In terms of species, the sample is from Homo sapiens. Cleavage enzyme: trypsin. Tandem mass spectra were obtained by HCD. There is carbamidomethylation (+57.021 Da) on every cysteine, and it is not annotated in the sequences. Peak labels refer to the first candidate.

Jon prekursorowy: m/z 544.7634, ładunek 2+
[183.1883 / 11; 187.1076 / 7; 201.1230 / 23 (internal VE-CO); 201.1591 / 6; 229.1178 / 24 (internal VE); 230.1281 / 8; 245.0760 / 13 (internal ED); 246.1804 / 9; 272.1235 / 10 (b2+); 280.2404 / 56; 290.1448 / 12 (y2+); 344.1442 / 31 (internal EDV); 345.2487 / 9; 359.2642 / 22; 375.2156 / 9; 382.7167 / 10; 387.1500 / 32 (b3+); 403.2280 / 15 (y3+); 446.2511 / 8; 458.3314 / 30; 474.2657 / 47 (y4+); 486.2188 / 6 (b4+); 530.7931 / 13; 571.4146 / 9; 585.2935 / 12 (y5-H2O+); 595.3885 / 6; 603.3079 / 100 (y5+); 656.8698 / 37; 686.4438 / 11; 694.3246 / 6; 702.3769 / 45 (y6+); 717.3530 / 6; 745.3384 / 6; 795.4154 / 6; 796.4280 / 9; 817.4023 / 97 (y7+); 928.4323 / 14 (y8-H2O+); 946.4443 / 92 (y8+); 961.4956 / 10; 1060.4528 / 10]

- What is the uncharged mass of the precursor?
  1087.512 Da = 2 × (m/z − 1.00728).

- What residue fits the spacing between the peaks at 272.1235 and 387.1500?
  The distance between the peaks is 115.0265, which fits the residue mass of aspartate (D), 115.0269.

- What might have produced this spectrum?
  [+43.0058]-VEDVEALDR
Chance of being right: 99%